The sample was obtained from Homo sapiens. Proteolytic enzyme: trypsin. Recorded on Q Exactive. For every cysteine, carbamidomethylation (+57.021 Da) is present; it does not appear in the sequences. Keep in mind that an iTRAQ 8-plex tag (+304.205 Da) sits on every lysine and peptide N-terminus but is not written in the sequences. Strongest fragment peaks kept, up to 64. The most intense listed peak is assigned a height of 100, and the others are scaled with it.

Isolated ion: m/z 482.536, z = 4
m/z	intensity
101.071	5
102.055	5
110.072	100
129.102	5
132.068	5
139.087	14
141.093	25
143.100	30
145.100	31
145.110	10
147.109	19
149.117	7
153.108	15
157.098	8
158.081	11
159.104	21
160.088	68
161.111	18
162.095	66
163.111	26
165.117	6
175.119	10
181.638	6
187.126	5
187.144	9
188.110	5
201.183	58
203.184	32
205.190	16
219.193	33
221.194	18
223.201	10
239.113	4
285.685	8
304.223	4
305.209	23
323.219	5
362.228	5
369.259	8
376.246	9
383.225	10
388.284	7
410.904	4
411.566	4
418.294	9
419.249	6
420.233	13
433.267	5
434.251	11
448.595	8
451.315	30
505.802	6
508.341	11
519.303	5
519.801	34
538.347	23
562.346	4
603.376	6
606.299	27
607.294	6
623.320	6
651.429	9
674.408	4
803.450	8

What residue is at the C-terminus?
K, lysine.

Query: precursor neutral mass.
The neutral mass is 1926.115 Da, from (m/z − 1.00728) × 4.

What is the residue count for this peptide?
Peptide length = 9 residues.

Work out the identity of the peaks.
102.055  immonium E
110.072  immonium H
305.209  whole tag
434.251  b1
451.315  y1
519.801  b4²⁺
538.347  y2
606.299  b3
651.429  y3

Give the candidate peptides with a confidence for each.
EGDKHTLSK (almost certain, 99%)

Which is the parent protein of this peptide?
Protein S100-A6 (S100A6, P06703), residues 23 to 31.

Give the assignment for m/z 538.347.
That's y2 at m/z 538.347, in other words the last 2 residues (SK), charge 1+.